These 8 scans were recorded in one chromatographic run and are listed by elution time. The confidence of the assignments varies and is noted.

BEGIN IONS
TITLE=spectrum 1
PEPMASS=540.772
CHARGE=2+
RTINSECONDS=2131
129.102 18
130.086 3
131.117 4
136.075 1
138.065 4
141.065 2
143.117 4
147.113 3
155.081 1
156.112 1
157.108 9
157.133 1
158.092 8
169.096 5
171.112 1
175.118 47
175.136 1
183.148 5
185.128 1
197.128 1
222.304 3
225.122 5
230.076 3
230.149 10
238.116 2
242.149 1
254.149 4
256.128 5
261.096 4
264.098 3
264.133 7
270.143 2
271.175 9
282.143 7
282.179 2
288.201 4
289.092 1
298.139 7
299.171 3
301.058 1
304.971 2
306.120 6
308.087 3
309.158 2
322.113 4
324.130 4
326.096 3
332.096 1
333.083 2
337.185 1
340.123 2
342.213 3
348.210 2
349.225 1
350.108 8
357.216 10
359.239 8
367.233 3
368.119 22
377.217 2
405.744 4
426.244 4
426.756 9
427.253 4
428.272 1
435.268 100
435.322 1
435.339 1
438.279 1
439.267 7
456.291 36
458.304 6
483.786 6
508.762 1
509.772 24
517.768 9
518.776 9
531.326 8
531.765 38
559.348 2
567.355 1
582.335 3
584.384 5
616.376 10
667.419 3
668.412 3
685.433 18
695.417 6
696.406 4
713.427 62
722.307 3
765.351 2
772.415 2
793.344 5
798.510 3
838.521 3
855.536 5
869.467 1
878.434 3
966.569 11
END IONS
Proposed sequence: none found
Observed mass: 1079.529 Da

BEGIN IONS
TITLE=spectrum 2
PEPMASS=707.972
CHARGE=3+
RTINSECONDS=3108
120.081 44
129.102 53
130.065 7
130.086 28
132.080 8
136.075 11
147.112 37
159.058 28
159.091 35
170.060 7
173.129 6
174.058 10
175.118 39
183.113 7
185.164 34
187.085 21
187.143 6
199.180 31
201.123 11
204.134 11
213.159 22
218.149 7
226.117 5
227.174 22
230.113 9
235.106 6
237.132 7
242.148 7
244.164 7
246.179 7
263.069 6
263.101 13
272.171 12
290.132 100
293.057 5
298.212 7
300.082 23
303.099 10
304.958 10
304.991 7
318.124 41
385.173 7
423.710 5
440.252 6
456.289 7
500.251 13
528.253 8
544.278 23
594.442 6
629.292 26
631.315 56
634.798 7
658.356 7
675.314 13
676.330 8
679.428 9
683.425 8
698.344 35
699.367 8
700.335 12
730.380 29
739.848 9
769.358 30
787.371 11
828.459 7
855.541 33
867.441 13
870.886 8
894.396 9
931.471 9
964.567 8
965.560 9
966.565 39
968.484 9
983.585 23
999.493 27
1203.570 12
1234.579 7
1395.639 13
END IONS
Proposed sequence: MWFDM[Oxidation]PSENTHVSGPSQR
Estimated confidence: 0.90
Mods: oxidation on M5; Source protein: Synaptonemal complex protein 2 (Sycp2, Q9CUU3); Observed mass: 2120.894 Da
Marked peaks: 290.132 -> a(2) | 631.315 -> y(6) | 120.081 -> imm. F | 318.124 -> b(2) | 175.118 -> y(1) | 698.344 -> y(13)++ | 159.091 -> imm. W | 730.380 -> y(7) | 544.278 -> y(5) | 1395.639 -> y(13) | 867.441 -> y(8) | 968.484 -> y(9) | 894.396 -> y(16)-NH3++

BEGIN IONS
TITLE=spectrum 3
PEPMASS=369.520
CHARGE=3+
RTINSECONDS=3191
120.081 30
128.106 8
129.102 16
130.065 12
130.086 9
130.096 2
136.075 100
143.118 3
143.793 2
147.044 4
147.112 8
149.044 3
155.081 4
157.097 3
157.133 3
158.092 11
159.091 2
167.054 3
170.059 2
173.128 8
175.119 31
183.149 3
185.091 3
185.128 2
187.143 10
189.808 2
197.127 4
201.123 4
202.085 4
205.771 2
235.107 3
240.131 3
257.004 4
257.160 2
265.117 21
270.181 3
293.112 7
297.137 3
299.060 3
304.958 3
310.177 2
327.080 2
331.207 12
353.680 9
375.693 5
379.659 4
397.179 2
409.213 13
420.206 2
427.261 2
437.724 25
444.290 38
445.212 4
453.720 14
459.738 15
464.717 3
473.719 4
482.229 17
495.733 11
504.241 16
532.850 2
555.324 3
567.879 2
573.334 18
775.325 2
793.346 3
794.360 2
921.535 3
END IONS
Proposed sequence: none found
Observed mass: 1105.538 Da

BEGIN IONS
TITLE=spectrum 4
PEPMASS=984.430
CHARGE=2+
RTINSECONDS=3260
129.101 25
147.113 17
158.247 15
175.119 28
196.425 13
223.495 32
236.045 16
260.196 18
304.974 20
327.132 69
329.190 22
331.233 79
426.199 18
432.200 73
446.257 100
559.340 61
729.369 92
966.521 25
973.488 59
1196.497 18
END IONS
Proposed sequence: none found
Observed mass: 1966.845 Da

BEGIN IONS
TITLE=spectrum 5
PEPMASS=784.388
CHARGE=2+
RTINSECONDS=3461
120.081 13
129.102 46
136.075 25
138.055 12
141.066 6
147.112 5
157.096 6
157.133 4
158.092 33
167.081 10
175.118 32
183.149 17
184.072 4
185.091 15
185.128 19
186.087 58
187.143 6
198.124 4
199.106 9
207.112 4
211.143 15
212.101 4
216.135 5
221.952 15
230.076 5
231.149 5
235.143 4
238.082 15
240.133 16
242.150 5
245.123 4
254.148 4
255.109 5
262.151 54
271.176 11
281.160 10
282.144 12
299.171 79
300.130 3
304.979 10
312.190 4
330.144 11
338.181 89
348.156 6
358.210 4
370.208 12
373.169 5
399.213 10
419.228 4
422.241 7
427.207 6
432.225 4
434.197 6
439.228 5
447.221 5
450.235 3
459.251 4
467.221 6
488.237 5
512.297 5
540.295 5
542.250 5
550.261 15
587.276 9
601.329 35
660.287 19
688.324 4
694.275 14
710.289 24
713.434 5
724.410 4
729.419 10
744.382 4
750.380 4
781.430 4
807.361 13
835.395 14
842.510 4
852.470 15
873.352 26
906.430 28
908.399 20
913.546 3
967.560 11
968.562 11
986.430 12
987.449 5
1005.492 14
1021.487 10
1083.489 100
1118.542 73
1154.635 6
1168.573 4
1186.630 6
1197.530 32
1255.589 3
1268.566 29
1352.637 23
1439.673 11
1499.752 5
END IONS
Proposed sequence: KSSFPLTFPEGDSR
Estimated confidence: 0.99
Mods: none; Source protein: Bromodomain adjacent to zinc finger domain protein 2A (Baz2a, Q91YE5); Observed mass: 1566.761 Da
Marked peaks: 1118.542 -> y(10) | 262.151 -> y(2) | 158.092 -> y(1)-NH3 | 175.118 -> y(1) | 1352.637 -> y(12) | 908.399 -> y(8) | 660.287 -> y(6) | 120.081 -> imm. F | 807.361 -> y(7) | 1439.673 -> y(13) | 1021.487 -> y(9) | 199.106 -> b(2)-NH3 | 422.241 -> a(4) | 434.197 -> y(4) | 216.135 -> b(2) | 198.124 -> b(2)-H2O | 432.225 -> b(4)-H2O | 245.123 -> y(2)-NH3 | 312.190 -> internal-PLT | 744.382 -> b(7)-NH3 | 358.210 -> internal-FPL | 688.324 -> b(13)-H2O++ | 450.235 -> b(4)
Probably co-isolated: NALANPLYC[Carbamidomethyl]PDYR [z=2] - 186.087 -> b(2) | 299.171 -> b(3) | 338.181 -> y(2) | 370.208 -> b(4) | 550.261 -> y(4) | 710.289 -> y(5) | 873.352 -> y(6) | 986.430 -> y(7) | 1083.489 -> y(8) | 1197.530 -> y(9) | 1268.566 -> y(10)

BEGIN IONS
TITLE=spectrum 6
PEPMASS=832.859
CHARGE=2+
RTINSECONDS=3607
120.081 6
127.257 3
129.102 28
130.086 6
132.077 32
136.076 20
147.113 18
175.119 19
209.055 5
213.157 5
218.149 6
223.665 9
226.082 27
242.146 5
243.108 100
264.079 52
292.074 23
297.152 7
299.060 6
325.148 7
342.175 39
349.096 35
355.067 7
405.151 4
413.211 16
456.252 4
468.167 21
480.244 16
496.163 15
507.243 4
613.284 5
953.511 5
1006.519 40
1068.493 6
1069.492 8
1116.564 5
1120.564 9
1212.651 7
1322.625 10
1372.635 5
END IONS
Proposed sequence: none found
Observed mass: 1663.703 Da

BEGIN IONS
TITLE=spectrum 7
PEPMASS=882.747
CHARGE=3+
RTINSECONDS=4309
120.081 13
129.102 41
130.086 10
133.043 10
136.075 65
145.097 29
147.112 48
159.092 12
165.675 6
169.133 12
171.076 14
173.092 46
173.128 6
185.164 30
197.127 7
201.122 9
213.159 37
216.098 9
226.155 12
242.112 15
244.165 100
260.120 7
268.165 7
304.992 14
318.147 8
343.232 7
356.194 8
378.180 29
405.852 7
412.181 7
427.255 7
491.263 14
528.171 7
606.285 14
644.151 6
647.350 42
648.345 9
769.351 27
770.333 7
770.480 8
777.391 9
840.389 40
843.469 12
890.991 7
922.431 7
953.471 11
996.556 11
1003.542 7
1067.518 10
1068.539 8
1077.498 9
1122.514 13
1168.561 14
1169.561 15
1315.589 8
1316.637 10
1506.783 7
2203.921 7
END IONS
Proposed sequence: unknown
Observed mass: 2645.219 Da
Several fragments fit a peptide of similar m/z: TASTSFTNIAYDLC[Carbamidomethyl]AK [z=2] - 147.112 -> y(1) | 173.092 -> b(2) | 378.180 -> y(3) | 491.263 -> y(4) | 769.351 -> y(6) | 840.389 -> y(7) | 953.471 -> y(8) | 1067.518 -> y(9) | 1168.561 -> y(10)

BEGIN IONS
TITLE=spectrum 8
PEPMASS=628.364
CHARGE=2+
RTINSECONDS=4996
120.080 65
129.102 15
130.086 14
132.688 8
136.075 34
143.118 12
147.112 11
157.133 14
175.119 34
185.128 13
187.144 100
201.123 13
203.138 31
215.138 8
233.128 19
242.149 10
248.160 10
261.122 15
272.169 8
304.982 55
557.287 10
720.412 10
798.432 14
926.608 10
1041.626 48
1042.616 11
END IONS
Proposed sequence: not identified
Observed mass: 1254.713 Da

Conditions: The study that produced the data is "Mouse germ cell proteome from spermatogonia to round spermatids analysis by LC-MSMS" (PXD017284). Material from Mus musculus was analysed. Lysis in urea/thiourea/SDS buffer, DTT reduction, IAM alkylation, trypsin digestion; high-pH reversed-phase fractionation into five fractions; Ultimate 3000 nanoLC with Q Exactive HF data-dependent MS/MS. Experimental condition: material: male germ cells; fraction: fraction 3. The protein sample was treated with trypsin for digestion. How were the spectra acquired? On Q Exactive HF, using HCD.